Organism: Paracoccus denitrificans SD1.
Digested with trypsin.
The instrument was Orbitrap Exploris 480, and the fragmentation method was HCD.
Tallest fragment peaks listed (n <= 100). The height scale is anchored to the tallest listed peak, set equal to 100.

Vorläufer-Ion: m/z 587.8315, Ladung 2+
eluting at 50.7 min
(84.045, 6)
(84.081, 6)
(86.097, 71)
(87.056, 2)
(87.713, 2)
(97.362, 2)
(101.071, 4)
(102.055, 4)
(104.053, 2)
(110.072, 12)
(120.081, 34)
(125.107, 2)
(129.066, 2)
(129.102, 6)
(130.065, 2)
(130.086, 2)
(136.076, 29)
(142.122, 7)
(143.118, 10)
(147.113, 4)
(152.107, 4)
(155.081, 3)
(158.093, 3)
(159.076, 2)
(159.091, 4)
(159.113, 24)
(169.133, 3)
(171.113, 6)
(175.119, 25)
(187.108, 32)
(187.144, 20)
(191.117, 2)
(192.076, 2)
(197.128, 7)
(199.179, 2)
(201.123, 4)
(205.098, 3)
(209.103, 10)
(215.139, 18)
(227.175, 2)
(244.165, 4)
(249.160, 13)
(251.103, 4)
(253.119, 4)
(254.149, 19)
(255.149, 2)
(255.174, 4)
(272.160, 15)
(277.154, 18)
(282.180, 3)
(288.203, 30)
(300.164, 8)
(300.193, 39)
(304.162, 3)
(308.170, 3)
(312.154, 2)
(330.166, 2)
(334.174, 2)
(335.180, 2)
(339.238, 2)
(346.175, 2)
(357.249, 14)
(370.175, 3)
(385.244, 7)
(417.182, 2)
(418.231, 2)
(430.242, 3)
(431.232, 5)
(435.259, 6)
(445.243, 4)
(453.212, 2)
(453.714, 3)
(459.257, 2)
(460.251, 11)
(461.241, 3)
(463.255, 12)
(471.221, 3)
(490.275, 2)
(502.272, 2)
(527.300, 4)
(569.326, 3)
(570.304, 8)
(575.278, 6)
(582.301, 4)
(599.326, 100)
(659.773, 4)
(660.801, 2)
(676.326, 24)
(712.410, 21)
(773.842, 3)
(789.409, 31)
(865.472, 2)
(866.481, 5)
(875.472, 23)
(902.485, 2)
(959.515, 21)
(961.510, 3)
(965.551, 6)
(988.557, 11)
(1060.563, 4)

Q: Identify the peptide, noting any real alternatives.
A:
  SVLYIPAANAR, probability 99%

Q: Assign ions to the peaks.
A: 86.097 imm(L/I), 87.056 imm(N), 136.076 imm(Y), 158.093 y(1)-17, 159.113 a(2), 175.119 y(1), 187.108 b(2), 249.160 internal LY-28, 277.154 internal LY, 282.180 b(3)-18, 300.164 y(6)^2, 300.193 b(3), 431.232 y(4), 435.259 a(4), 445.243 b(4)-18, 463.255 b(4), 502.272 y(5), 582.301 y(6)-17, 599.326 y(6), 712.410 y(7), 875.472 y(8), 988.557 y(9)

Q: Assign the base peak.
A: m/z 599.326, ion y(6), the last 6 residues (PAANAR), charge 1+.

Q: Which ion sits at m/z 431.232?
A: m/z 431.232 is identified as y(4), representing the last 4 residues (ANAR), charge 1+.